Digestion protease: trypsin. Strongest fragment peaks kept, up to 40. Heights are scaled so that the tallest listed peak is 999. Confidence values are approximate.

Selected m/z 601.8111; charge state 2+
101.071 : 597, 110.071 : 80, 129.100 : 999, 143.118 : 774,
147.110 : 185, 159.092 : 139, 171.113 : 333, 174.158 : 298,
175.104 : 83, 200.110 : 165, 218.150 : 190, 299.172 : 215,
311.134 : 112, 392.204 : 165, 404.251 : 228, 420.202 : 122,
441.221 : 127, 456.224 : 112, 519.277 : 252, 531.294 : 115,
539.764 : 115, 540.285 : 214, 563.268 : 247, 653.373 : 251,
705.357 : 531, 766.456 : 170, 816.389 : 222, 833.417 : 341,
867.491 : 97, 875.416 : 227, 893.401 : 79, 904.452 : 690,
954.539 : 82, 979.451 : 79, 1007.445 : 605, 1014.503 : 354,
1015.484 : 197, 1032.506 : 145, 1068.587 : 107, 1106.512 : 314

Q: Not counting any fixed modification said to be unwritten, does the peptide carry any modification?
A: No modifications to list.

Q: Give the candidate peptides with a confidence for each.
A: {"GLQAQWDSVAK": "confident, 99%"}

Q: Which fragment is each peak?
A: 218.15 is y2; 404.25 is y4; 519.28 is y5; 705.36 is y6; 833.42 is y7; 904.45 is y8; 1032.51 is y9; 171.11 is b2; 299.17 is b3; 816.39 is y7-NH3; 1014.50 is y9-H2O; 1015.48 is y9-NH3; 143.12 is a2; 101.07 is imm Q; 159.09 is imm W
Probable second peptide in the scan: HRGPDWSGNVVQNSTILVHER [z=4] - 441.22 is y3; 540.29 is y4; 563.27 is b5; 653.37 is y5; 766.46 is y6; 893.40 is b8; 954.54 is y8; 1007.45 is b9; 1106.51 is b10